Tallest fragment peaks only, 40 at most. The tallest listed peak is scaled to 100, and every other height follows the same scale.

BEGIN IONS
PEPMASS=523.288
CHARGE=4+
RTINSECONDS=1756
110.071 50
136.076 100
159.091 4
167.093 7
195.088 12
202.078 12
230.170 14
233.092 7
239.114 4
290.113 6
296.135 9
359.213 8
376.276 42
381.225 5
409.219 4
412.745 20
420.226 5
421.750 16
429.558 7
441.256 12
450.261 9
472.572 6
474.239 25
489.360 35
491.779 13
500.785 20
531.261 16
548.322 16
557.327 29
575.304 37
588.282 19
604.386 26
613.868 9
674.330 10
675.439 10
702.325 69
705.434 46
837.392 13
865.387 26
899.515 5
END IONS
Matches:
  [TMT6plex]-ENGGNYLLTGHTDIK[TMT6plex]	confident, 99%
Mods: a TMT 6/10/11-plex tag on the N-terminus and a TMT 6/10/11-plex tag on K15
Chemical formula: C86[13C]8H150N22[15N]2O29
Share of listed intensity explained: 65%
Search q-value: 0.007
Measured neutral mass: 2089.123 Da
Residues the ladder does not order: N2-Y6
Annotated peaks:
mz,ion
110.071,H immonium
136.076,Y immonium
167.093,internal GH-CO
195.088,internal GH
230.170,tag ion
239.114,internal HT
296.135,internal TGH
359.213,b1
376.276,y1
409.219,internal LTGH
412.745,y5-H2O 2+
421.750,y5 2+
441.256,y6-H2O 2+
450.261,y6 2+
489.360,y2
491.779,y7-H2O 2+
500.785,y7 2+
548.322,y8-H2O 2+
557.327,y8 2+
604.386,y3
613.868,y9 2+
705.434,y4
899.515,y6

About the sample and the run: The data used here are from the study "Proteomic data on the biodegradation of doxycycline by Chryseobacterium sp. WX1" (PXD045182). The sample is from Chryseobacterium sp. P567. Sample details: strain: WX1; material: cells; time: 24 h; medium: doxycycline degradation medium. For digestion, trypsin was used. Spectra were acquired by HCD fragmentation; the instrument was Orbitrap Exploris 480.